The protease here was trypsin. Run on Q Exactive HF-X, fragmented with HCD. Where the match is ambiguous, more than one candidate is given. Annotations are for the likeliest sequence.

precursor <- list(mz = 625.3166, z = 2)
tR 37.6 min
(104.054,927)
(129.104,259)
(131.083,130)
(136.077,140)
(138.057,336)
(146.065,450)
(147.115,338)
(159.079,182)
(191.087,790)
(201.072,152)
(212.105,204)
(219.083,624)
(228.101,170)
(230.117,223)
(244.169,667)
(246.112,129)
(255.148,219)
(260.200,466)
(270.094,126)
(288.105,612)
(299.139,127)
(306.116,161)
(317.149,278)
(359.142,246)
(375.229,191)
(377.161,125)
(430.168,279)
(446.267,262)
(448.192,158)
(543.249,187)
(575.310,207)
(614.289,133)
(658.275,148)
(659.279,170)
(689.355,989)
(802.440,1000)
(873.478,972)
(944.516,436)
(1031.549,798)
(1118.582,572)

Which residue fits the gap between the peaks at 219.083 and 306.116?
The two peaks differ by 87.033; this matches serine (S), residue mass 87.032.

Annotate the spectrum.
{"y1+": 147.115, "y2+": 260.200, "y3+": 375.229, "y4+": 446.267, "y5+": 575.310, "y6+": 689.355, "y7+": 802.440, "y8+": 873.478, "y9+": 944.516, "y10+": 1031.549, "y11+": 1118.582, "b2+": 219.083, "b3+": 306.116, "b5+": 448.192, "y1-H2O+": 129.104, "b2-H2O+": 201.072, "b3-H2O+": 288.105, "b4-H2O+": 359.142, "a2+": 191.087, "internal SA-CO": 131.083, "internal SA": 159.079, "internal SAA-H2O": 212.105, "internal SSA-H2O": 228.101, "internal SAA": 230.117, "internal SSA": 246.112, "internal SSAA": 317.149, "imm. M": 104.054}

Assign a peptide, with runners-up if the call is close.
MSSAAINEADLK
Posterior probability: 99%
Not ruled out: none close

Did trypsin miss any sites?
It has none.

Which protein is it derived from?
DNA-directed DNA polymerase (dnaX, A0A9Q3SW55, Leuconostoc gasicomitatum), residues 381 to 392.